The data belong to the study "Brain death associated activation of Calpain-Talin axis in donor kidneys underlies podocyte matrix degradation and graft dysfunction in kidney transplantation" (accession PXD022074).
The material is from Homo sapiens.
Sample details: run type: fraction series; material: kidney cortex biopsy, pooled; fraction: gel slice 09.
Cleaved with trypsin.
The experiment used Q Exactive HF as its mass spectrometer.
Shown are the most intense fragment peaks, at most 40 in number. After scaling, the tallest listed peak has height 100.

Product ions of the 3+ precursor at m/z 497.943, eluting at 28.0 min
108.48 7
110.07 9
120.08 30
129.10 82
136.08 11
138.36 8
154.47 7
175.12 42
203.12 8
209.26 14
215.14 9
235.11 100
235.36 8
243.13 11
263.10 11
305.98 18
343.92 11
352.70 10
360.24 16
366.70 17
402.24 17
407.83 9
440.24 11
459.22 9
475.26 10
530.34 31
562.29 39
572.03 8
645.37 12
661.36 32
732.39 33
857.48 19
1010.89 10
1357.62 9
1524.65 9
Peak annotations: 136.08 [imm Y], 175.12 [y1], 215.14 [a2], 243.13 [b2], 360.24 [y3], 366.70 [b6²⁺], 475.26 [y4], 562.29 [y5], 661.36 [y6], 732.39 [b6], 857.48 [y8]
Match: LETKYPVVSDGKR
Confidence: 0.99
Formula: C66H110N18O21
Calculated mass: 1490.8093 Da
Explained intensity: 35%
Bonds covered: 8 of 12
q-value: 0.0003
Taxon: Homo sapiens
Order not shown by the fragments: L1-E2, T3-Y5, G11-K12